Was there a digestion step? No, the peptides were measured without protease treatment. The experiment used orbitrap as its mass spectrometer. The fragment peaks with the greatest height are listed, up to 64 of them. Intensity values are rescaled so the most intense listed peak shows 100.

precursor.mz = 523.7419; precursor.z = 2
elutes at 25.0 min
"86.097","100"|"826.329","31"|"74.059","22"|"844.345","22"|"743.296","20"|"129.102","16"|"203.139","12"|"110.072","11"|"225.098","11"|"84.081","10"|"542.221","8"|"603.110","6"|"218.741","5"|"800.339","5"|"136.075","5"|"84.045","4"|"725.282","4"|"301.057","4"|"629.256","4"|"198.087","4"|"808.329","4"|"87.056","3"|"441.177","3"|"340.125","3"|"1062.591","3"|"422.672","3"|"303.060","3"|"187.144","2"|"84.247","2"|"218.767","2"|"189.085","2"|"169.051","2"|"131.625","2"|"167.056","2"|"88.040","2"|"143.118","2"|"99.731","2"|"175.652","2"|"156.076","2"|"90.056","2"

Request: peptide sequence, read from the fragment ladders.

Given a precursor m/z of 523.7419 and a charge of 2+, the neutral mass equals 1045.469 Da.

Here is the b series, read from the N-terminus and starting from a proton (1.007):
b2 225.098: +224.091 = tentatively H + S, order unknown
b3 340.125: +115.027 = D
b4 441.177: +101.052 = T
b5 542.221: +101.044 = T
b6 629.256: +87.035 = S
b7 743.296: +114.040 = N
b8 844.345: +101.049 = T
From the final b ion to the full peptide (MH+, water subtracted): 184.12 = tentatively A + L/I, order unknown

Sequence with mass gaps: {224.091}DTTSNT{184.12}.

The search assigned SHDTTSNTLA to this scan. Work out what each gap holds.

- SH: calculated 224.091, observed 224.091
- LA: calculated 184.121, observed 184.12
Peptide mass: 1045.468 Da (calculated).

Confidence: 99%
Peaks accounted for:
mz,ion
74.059,Imm-T
86.097,Imm-L/I
87.056,Imm-N
88.040,Imm-D
90.056,y1
110.072,Imm-H
203.139,y2
225.098,b2
340.125,b3
422.672,b8^2+
441.177,b4
542.221,b5
629.256,b6
725.282,b7-18
743.296,b7
826.329,b8-18
844.345,b8